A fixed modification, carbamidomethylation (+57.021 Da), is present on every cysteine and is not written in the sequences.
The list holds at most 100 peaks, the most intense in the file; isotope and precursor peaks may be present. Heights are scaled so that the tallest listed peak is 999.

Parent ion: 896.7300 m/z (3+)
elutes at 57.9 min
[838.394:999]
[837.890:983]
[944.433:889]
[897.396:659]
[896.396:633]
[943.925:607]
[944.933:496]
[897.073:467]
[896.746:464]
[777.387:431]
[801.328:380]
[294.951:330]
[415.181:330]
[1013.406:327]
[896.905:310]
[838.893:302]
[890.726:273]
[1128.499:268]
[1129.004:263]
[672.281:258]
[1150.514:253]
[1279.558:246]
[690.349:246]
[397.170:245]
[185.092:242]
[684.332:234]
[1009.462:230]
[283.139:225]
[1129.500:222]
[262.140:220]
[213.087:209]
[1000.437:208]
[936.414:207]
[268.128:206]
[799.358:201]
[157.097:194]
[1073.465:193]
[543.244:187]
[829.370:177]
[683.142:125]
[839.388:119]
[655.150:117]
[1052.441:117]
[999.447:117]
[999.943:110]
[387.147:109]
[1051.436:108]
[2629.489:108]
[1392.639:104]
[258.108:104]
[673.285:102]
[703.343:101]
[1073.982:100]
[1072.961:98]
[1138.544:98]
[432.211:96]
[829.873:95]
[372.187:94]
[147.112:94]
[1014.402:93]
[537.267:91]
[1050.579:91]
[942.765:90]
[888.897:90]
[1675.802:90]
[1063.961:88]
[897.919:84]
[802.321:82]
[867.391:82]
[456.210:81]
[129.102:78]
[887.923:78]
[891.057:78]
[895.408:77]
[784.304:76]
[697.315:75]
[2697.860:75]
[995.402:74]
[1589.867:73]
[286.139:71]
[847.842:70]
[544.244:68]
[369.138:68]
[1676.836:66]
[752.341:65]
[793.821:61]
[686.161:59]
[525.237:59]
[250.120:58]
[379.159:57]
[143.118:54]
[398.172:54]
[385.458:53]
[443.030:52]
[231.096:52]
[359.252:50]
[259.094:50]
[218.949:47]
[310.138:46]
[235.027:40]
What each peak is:
m/z 147.112: y1
m/z 262.140: y2
m/z 537.267: y4
m/z 684.332: y5
m/z 799.358: y6
m/z 936.414: y7
m/z 1051.436: y8
m/z 1150.514: y9
m/z 1279.558: y10
m/z 1392.639: y11
m/z 837.890: y14++
m/z 943.925: y16++
m/z 1072.961: y18++
m/z 185.092: b2
m/z 286.139: b3
m/z 415.181: b4
m/z 543.244: b5
m/z 672.281: b6
m/z 801.328: b7
m/z 1013.406: b9
m/z 129.102: y1-H2O
m/z 372.187: y3-H2O
m/z 829.370: y14-NH3++
m/z 999.447: y17-H2O++
m/z 1063.961: y18-H2O++
m/z 1128.499: y19-NH3++
m/z 268.128: b3-H2O
m/z 397.170: b4-H2O
m/z 525.237: b5-H2O
m/z 784.304: b7-NH3
m/z 995.402: b9-H2O
m/z 157.097: a2
m/z 890.726: precursor-NH3+++
m/z 896.396: precursor+++
m/z 213.087: int PD
m/z 231.096: int TE
m/z 258.108: int EQ
m/z 259.094: int EE
m/z 283.139: int PAN
m/z 310.138: int PDP
m/z 369.138: int EQE-H2O
m/z 387.147: int EQE
m/z 456.210: int PTEQ
m/z 398.172: b4-H2O isotope
m/z 544.244: b5 isotope
m/z 673.285: b6 isotope
m/z 829.873: y14-NH3++ isotope
m/z 838.394: y14++ isotope
m/z 838.893: y14++ 2nd isotope
m/z 839.388: y14++ 3rd isotope
m/z 891.057: precursor-NH3+++ isotope
m/z 944.433: y16++ isotope
m/z 944.933: y16++ 2nd isotope
m/z 999.943: y17-H2O++ isotope
m/z 1000.437: y17-H2O++ 2nd isotope
m/z 1014.402: b9 isotope
m/z 1052.441: y8 isotope
m/z 1073.465: y18++ isotope
m/z 1129.004: y19-NH3++ isotope
m/z 1129.500: y19-NH3++ 2nd isotope
Possible sequences:
1. SPTEQEEPDPANLEVDHDFFQDK as its M+1 isotope [good, 90%]
Mods: none | Formula: C116H167N29O45 | Bonds covered: 17 of 22 | Source protein: FAD-dependent oxidoreductase domain-containing protein 1 (FOXRED1, Q96CU9) | Protein positions: 364-386 | Residues the ladder does not order: S1-P2, P8-D9, P10-N12, F20-Q21

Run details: Sample species: Homo sapiens. The protease used was trypsin. Frag. method: HCD.